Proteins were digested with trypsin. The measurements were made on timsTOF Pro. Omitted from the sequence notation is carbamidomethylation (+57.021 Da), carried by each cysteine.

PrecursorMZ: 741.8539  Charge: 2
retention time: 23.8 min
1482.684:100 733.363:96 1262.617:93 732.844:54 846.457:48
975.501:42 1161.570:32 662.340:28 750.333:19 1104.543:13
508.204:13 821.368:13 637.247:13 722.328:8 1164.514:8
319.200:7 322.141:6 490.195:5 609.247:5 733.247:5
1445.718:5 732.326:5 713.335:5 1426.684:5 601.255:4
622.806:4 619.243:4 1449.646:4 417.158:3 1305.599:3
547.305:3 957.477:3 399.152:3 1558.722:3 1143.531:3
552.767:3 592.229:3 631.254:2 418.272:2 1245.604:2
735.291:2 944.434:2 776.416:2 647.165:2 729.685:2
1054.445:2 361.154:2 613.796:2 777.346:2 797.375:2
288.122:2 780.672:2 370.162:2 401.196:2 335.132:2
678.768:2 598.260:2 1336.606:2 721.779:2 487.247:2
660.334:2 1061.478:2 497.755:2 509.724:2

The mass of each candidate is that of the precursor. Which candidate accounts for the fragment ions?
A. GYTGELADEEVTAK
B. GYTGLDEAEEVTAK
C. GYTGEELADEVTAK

Result: C, GYTGEELADEVTAK.

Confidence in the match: secure, 99%
Ions assigned: y3 = 319.200, y4 = 418.272, y5 = 547.305, y6 = 662.340, y7 = 733.363, y8 = 846.457, y9 = 975.501, y10 = 1104.543, y10++ = 552.767, y11 = 1161.570, y12 = 1262.617, y13++ = 713.335, b3 = 322.141, b5 = 508.204, b6 = 637.247, b7 = 750.333, b8 = 821.368, b11 = 1164.514, b13 = 1336.606, y9-H2O = 957.477, y11-H2O = 1143.531, y12-NH3 = 1245.604, y12-H2O++ = 622.806, b4-H2O = 361.154, b5-H2O = 490.195, b6-H2O = 619.243, b7-H2O = 732.326, precursor-H2O++ = 732.844, int TGE = 288.122